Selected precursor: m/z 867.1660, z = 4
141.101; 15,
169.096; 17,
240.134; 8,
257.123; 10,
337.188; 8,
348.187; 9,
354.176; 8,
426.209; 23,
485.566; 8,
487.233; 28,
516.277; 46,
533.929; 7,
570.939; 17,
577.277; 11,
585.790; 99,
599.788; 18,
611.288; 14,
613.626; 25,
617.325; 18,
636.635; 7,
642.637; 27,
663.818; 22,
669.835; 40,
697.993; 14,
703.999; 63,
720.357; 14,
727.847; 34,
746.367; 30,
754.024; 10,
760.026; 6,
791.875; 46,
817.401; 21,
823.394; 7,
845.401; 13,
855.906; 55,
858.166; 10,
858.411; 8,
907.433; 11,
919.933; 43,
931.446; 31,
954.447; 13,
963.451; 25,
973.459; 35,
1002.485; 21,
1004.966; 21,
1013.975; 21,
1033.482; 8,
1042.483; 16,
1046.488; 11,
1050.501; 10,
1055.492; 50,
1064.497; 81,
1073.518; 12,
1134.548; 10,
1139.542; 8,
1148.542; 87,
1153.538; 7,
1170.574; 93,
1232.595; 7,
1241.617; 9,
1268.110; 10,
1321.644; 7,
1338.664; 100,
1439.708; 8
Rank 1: GPRN(deam)GGAPHQPQQQQQQSTTPAPAANAETPASNK
Posterior probability: 95%
Formula: C142H225N49O53
Intensity explained: 86%
Bonds covered: 23 of 33
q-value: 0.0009
Precursor neutral mass: 3464.635 Da
Order taken from the database: G1-N4, G5-A7, P8-H9, P11-Q12, P30-A31, S32-K34
Fragment matches: {"1338.664": "y14", "585.790": "y12(2+)", "1170.574": "y12", "1148.542": "b22(2+)", "1064.497": "b20(2+)", "855.906": "b16(2+)", "516.277": "y5", "791.875": "b15(2+)", "919.933": "b17(2+)", "669.835": "y14(2+)", "973.459": "b10", "727.847": "b14(2+)", "931.446": "y9", "746.367": "y7", "487.233": "b10(2+)", "642.637": "b18(3+)", "613.626": "b17(3+)", "963.451": "b18(2+)", "426.209": "b4", "663.818": "b13(2+)", "1004.966": "b19-H2O(2+)", "817.401": "y8", "1002.485": "y10", "1013.975": "b19(2+)", "617.325": "y6", "599.788": "b12(2+)", "169.096": "internal AP", "570.939": "b16(3+)", "141.101": "internal AP-CO", "611.288": "b7", "720.357": "y15(2+)", "954.447": "b18-H2O(2+)", "845.401": "b9", "1073.518": "y11", "907.433": "b27(3+)", "577.277": "y12-NH3(2+)", "1134.548": "y22(2+)", "257.123": "internal QQ", "1268.110": "b25(2+)", "348.187": "y3", "1241.617": "y13", "485.566": "b14(3+)", "354.176": "internal QPQ", "337.188": "internal PAPA", "1139.542": "b22-H2O(2+)", "240.134": "internal APA", "1439.708": "y15", "1232.595": "b24(2+)", "1153.538": "y12-NH3", "1321.644": "y14-NH3"}

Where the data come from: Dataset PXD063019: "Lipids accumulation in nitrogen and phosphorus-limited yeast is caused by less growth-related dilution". Species in the dataset: Yarrowia lipolytica and Rhodotorula toruloides. Recorded for this sample: strain: IFO0880; material: cells; method: label-free data-dependent acquisition, Orbitrap Fusion Lumos. The enzyme used for digestion was trypsin. MS/MS fragmentation: HCD.